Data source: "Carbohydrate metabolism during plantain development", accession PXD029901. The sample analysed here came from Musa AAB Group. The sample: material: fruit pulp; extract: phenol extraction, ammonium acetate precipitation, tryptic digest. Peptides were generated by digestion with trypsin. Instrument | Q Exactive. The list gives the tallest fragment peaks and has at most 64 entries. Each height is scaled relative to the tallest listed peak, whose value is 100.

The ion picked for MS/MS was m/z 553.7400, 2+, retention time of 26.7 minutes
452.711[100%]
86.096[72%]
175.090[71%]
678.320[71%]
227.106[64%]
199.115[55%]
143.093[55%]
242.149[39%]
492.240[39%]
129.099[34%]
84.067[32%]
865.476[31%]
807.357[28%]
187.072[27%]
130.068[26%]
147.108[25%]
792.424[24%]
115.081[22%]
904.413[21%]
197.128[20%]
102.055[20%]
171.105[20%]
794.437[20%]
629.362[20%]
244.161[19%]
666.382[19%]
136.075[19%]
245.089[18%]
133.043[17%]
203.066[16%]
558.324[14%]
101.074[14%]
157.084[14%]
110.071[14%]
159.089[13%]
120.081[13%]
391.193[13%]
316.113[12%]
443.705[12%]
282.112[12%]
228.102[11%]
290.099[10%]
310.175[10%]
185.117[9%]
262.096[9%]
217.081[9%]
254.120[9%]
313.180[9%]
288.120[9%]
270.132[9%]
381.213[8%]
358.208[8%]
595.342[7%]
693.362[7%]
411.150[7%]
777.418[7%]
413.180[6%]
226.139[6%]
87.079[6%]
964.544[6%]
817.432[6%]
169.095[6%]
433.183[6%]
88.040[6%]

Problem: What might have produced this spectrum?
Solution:
1. DSPEWTTDR (confidence 0.99)

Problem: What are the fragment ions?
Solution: 391.19 y3; 492.24 y4; 678.32 y5; 807.36 y6; 904.41 y7; 452.71 y7 2+; 203.07 b2; 443.71 y7-H2O 2+; 411.15 b4-H2O; 88.04 a1; 413.18 internal-PEW; 102.06 imm E; 159.09 imm W
Further peaks fit a co-eluting peptide: AAVAQATLAYK/2 at m/z 553.81, with 242.15 b3; 310.18 y2; 381.21 y3; 595.34 y5; 666.38 y6; 794.44 y7; 865.48 y8; 964.54 y9